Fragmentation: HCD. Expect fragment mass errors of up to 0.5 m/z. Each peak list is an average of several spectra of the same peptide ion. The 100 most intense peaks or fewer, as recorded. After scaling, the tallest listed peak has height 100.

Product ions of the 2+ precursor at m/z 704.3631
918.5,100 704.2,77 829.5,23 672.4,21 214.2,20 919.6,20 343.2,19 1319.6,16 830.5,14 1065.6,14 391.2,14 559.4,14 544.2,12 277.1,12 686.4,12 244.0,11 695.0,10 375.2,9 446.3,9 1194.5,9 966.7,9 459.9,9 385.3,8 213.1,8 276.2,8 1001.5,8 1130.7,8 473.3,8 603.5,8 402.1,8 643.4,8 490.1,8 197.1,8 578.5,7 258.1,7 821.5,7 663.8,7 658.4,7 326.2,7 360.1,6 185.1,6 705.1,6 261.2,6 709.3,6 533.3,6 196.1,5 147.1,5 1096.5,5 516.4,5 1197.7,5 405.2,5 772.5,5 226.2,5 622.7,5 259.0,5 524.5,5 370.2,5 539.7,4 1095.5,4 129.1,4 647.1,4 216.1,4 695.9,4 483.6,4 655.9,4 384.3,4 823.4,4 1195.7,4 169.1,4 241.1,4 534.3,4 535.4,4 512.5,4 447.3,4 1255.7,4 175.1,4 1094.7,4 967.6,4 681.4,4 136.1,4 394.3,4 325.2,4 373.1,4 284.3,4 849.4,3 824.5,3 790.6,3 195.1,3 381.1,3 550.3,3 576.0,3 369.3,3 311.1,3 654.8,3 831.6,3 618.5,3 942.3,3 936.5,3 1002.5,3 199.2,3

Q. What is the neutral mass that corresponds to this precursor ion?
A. With 1.00728 as the proton mass, (m/z − 1.00728) × 2 = 1406.712 Da.

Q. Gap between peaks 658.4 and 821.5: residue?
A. The residue mass of tyrosine (Y) is 163.1, which matches the gap of 163.1.

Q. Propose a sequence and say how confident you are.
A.
1. VNEM[Oxidation]PYVLAVEK (high)

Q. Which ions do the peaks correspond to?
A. 129.1 y1-H2O, 136.1 immonium Y, 147.1 y1, 196.1 b2-H2O, 197.1 b2-NH3, 214.2 b2, 276.2 y2, 325.2 b3-H2O, 326.2 b3-NH3, 343.2 b3, 375.2 y3, 446.3 y4, 459.9 y8^2, 490.1 b4, 559.4 y5, 658.4 y6, 821.5 y7, 849.4 b7, 918.5 y8, 919.6 y8 isotope, 1065.6 y9, 1194.5 y10, 1195.7 y10 isotope

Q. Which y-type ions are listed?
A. y1, y2, y3, y4, y5, y6, y7, y8, y9 and y10.